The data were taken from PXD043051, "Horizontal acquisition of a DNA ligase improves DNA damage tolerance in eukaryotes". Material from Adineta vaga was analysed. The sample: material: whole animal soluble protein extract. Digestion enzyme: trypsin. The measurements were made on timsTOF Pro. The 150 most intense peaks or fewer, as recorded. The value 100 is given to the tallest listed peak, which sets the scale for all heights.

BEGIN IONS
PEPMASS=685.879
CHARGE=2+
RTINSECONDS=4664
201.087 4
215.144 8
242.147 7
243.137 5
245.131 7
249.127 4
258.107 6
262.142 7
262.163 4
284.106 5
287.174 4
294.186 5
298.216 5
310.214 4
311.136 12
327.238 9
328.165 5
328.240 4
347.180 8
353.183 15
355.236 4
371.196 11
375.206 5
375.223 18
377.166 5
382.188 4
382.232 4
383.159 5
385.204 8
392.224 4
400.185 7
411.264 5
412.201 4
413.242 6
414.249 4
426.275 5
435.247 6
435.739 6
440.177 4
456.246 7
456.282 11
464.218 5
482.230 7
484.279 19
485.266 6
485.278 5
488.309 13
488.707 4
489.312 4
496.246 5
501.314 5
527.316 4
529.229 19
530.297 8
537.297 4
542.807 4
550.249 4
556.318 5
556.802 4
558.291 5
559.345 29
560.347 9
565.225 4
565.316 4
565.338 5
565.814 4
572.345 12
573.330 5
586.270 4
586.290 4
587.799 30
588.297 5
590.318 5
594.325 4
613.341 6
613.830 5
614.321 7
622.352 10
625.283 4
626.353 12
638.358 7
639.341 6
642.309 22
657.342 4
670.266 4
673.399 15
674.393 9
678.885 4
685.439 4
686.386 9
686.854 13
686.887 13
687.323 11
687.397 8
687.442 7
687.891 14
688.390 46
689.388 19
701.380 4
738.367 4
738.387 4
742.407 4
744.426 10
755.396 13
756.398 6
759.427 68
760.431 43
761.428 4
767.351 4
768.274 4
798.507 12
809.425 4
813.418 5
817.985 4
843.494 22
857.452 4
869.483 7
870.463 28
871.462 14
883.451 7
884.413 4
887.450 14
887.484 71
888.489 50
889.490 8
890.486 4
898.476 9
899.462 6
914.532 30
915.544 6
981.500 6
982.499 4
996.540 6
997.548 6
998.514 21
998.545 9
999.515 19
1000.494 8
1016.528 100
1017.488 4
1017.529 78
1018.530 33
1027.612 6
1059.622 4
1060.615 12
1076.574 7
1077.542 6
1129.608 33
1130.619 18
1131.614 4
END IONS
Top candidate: GALLEQAEALLDK
Posterior probability: 99%
Mods: none
Chemical formula: C60H103N15O21
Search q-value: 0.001
Precursor neutral mass: 1369.743 Da
Ions assigned: int(AE) 201.087 | b3 242.147 | int(LE) 243.137 | int(EQ) 258.107 | y2 262.142 | int(ALL) 298.216 | a4 327.238 | a4 M+1 328.240 | int(LEQ-H2O) 353.183 | b4 355.236 | int(LEQ) 371.196 | y3 375.223 | int(QAEA) 400.185 | int(ALLD) 413.242 | y8-H2O++ 435.247 | y8-NH3++ 435.739 | a5 456.282 | b5 484.279 | b5 M+1 485.278 | y4 488.309 | y4 M+1 489.312 | y10-NH3++ 556.802 | y5 559.345 | y5 M+1 560.347 | y10++ 565.316 | y10++ M+1 565.814 | b6-H2O 594.325 | y11-NH3++ 613.341 | y6 688.390 | y6 M+1 689.388 | y7-NH3 742.407 | y7 759.427 | y7 M+1 760.431 | y7 M+2 761.428 | y8-H2O 869.483 | y8-NH3 870.463 | y8-NH3 M+1 871.462 | b9 883.451 | y8 887.484 | y8 M+1 888.489 | y8 M+2 889.490 | y8 M+3 890.486 | b10 996.540 | b10 M+1 997.548 | y9-H2O 998.514 | y9-H2O M+1 999.515 | y9 1016.528 | y9 M+1 1017.529 | y9 M+2 1018.530 | y10 1129.608 | y10 M+1 1130.619 | y10 M+2 1131.614